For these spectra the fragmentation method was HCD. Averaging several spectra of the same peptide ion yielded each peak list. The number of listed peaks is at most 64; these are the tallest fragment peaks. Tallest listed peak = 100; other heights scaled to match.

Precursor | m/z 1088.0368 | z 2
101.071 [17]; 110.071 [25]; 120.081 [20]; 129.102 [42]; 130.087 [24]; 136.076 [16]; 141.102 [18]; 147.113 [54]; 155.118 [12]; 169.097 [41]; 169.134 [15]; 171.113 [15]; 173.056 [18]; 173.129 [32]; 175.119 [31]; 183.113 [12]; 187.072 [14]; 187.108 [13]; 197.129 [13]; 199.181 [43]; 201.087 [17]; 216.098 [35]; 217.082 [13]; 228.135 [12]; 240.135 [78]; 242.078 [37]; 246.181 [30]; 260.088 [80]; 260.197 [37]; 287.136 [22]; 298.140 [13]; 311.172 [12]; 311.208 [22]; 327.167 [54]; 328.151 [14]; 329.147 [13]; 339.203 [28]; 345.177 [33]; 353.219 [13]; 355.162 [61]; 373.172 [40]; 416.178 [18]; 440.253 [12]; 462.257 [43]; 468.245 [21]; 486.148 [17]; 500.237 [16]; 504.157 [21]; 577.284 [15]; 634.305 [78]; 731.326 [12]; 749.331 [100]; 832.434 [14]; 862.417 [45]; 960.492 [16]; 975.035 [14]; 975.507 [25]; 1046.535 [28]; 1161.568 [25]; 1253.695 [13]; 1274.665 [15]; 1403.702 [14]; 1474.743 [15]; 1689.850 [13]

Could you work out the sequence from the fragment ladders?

Precursor m/z = 1088.0368, charge = 2+, neutral mass = 2174.059 Da.

y series, read from the C-terminus, beginning at water plus a proton (19.018):
y1 147.113: +128.095 = K
y2 246.181: +99.068 = V
y4 462.257: +216.076 = tentatively C + L/I, or D + T, or E + S, order unknown
y5 577.284: +115.027 = D
y6 634.305: +57.021 = G
y7 749.331: +115.026 = a mass that would fit D
y8 862.417: +113.086 = L/I
y9 975.507: +113.090 = L/I
y10 1046.535: +71.028 = A
y11 1161.568: +115.033 = D
y12 1274.665: +113.097 = L/I
y13 1403.702: +129.037 = E
y14 1474.743: +71.041 = A
The gap from the last y ion to the whole peptide (MH+) is 700.32, which corresponds to an unresolved gap

Take a proton (1.007) as the start and read the b series from the N-terminus:
b2 173.056: +172.049 = tentatively D + G, order unknown
b3 260.088: +87.032 = S
b4 373.172: +113.084 = L/I

Across the two ladders, b 373.172 to the complement of y 1474.743: 328.16 = an unresolved gap

The steps fix [172.049]SL[328.16]AELDALL[115.026]GD[216.076]VK, where a mass stands for residues that they leave open. Any L could be I.

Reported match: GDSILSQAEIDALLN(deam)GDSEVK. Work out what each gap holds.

GD weighs 172.048, for the gap of 172.049.
LSQ weighs 328.175, for the gap of 328.16.
N(deam) weighs 115.027, for the gap of 115.026.
SE weighs 216.075, for the gap of 216.076.
The peptide's calculated mass is 2174.059 Da.

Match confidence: high, 99%
Peak assignments: Q immonium (101.071), y1-H2O (129.102), y1-NH3 (130.087), y1 (147.113), b2 (173.056), int(DA) (187.072), int(AE) (201.087), int(SQ) (216.098), int(SE) (217.082), b3-H2O (242.078), y2 (246.181), b3 (260.088), int(SQA) (287.136), int(QAE) (329.147), a4 (345.177), b4-H2O (355.162), b4 (373.172), int(SQAE) (416.178), y4 (462.257), b5-H2O (468.245), y5 (577.284), y6 (634.305), y7-H2O (731.326), y7 (749.331), y8 (862.417), y9 (975.507), y10 (1046.535), y11 (1161.568), y12 (1274.665), y13 (1403.702), y14 (1474.743)